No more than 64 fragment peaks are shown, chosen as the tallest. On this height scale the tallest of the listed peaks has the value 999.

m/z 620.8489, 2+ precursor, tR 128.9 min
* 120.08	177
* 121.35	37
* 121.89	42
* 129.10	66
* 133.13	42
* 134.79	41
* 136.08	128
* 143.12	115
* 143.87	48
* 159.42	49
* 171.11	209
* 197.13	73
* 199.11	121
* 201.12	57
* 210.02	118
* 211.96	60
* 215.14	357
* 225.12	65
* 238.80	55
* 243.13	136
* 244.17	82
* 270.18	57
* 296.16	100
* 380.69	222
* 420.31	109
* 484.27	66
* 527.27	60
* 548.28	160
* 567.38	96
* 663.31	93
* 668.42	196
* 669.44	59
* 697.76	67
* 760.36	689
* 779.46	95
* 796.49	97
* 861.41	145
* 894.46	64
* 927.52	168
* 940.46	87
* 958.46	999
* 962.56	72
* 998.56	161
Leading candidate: ELAMQTFGVLK[+4.0251] (prob. 99%)
Calculated mass: 1239.6835 Da | Mass error: -0.2 ppm | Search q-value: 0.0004 | Protein: ATP-dependent RNA helicase DDX18 (DDX18, Q9NVP1) | Taxon: Homo sapiens | Observed mass: 1239.683 Da | Residues the ladder does not order: E1-L2, G8-K11
Fragment assignments: 420.31 is y4, 567.38 is y5, 668.42 is y6, 796.49 is y7, 927.52 is y8, 998.56 is y9, 243.13 is b2, 133.13 is y1-H2O, 779.46 is y7-NH3, 225.12 is b2-H2O, 296.16 is b3-H2O, 215.14 is a2, 120.08 is Imm-F

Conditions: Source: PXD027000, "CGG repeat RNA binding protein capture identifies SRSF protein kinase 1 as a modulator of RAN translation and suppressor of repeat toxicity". The sample was prepared from Homo sapiens. Triplex SILAC HEK293T, PP7-tagged RNA baits captured with PCP-3xFLAG on M2 FLAG beads; on-bead DTT reduction and trypsin digestion; 50 cm PepMap C18 nano-LC, 180 min gradient; Orbitrap Fusion. Sample conditions: strain: HEK293T; material: cells; extract: FLAG pull-down of PP7-tagged RNA. Proteins were proteolysed with trypsin. The peptide ions were fragmented by HCD; the mass spectrometer was Orbitrap Fusion.